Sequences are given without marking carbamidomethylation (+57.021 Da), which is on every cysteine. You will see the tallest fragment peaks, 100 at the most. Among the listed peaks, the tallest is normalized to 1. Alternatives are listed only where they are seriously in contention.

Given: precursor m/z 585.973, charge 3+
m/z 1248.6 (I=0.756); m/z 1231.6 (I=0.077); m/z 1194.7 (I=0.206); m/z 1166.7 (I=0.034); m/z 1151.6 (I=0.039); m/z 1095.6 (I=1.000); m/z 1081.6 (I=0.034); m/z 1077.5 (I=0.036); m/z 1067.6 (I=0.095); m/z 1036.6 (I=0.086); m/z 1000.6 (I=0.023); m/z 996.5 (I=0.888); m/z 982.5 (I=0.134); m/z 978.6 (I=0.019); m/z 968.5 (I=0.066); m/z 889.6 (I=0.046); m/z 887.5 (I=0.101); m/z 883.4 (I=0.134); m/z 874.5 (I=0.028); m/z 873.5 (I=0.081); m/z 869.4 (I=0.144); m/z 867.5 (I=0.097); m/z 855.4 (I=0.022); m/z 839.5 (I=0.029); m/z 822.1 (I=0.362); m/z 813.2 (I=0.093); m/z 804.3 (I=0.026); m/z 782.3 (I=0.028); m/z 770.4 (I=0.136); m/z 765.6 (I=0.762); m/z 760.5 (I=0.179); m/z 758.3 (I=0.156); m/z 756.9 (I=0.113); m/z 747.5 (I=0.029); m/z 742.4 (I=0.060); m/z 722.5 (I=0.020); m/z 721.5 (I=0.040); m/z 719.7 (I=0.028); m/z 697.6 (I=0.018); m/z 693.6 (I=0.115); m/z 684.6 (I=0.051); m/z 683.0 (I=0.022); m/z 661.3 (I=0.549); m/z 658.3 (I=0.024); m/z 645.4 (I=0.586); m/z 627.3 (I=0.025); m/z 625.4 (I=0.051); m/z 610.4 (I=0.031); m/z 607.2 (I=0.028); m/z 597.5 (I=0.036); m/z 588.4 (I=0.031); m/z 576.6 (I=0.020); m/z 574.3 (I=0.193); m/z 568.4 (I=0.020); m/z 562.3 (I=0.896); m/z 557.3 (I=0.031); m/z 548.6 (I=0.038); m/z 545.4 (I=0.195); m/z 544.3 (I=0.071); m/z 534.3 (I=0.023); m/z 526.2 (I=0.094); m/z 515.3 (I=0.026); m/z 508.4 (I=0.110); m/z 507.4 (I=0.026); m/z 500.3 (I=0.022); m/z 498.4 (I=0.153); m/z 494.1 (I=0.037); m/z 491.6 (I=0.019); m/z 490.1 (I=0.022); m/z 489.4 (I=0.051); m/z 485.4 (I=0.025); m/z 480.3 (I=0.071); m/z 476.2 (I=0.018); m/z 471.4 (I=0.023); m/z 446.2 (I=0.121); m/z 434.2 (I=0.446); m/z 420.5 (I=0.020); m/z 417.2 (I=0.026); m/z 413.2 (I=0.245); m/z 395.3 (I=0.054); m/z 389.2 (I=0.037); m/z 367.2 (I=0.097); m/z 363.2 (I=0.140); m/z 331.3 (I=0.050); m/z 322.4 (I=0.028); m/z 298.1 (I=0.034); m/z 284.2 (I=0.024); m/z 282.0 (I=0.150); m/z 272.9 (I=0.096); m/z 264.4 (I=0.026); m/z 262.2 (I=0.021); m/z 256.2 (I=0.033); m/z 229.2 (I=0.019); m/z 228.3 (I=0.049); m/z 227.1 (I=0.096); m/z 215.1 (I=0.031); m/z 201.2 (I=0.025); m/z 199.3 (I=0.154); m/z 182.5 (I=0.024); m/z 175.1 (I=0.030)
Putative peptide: ILSGHPDFEVVQATSR
Probability correct: 99%
Chemical formula: C77H122N22O25
Monoisotopic mass: 1754.8951 Da
Bond coverage: 14 of 15
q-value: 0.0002
Precursor neutral mass: 1754.897 Da
Identified fragments: 175.1 is y1, 262.2 is y2, 363.2 is y3, 434.2 is y4, 562.3 is y5, 282.0 is y5^2, 661.3 is y6, 331.3 is y6^2, 760.5 is y7, 889.6 is y8, 1036.6 is y9, 1151.6 is y10, 1248.6 is y11, 693.6 is y12^2, 765.6 is y14^2, 822.1 is y15^2, 227.1 is b2, 508.4 is b5, 867.5 is b8, 996.5 is b9, 1095.6 is b10, 1194.7 is b11, 417.2 is y4-NH3, 544.3 is y5-H2O, 545.4 is y5-NH3, 742.4 is y7-H2O, 1231.6 is y11-NH3, 1077.5 is b10-H2O, 199.3 is a2, 480.3 is a5

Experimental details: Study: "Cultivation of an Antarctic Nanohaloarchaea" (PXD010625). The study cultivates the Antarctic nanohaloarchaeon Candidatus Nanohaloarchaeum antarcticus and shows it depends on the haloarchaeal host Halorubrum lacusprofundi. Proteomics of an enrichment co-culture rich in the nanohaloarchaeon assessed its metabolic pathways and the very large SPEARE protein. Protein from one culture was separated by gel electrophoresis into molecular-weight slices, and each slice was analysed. Sample conditions: run type: fraction series; organism: Candidatus Nanohaloarchaeum antarcticus with Halorubrum lacusprofundi (enrichment co-culture); material: cells (whole cell protein extract); extract: SDS-PAGE gel slice, in-gel trypsin digest; fraction: gel slice below 52 kDa. The protein sample was treated with trypsin for digestion. Instrument for these spectra: Orbitrap Fusion Lumos. Fragments were measured at unit resolution, so match them within 0.5 m/z.